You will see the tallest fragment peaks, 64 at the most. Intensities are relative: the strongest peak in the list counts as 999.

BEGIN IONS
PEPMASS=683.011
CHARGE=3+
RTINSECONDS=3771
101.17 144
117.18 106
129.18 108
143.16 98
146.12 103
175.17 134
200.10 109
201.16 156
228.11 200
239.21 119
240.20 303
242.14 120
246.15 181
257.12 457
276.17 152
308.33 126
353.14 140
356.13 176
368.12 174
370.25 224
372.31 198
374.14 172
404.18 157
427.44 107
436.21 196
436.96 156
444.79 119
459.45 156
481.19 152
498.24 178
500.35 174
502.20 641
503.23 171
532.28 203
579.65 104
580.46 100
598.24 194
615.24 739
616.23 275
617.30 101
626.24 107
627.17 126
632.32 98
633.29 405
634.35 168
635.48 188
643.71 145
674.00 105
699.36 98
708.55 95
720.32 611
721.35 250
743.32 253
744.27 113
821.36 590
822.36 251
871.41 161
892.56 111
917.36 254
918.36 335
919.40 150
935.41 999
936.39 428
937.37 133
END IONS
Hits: {"(cam)-STQQLQQQLNTSTQQTR": "fair"}
Neutral mass: 2046.011 Da
Peak assignments:
  935.41 y8
  615.24 b5
  502.20 b4
  720.32 y6
  821.36 y7
  936.39 y8 13C
  633.29 y5
  743.32 b6
  721.35 y6 13C
  532.28 y4
  228.11 b2-H2O
  598.24 b5-NH3
  246.15 b2
  356.13 b3-H2O
  500.35 b8(2+)
  374.14 b3
  503.23 b4 13C
  634.35 y5 13C
  871.41 b7
  404.18 y3
  276.17 y2
  175.17 y1
  744.27 b6 13C

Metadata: Enzyme used for proteolysis: trypsin. The data were collected using HCD fragmentation. Fragments were measured at unit resolution, so match them within 0.5 m/z.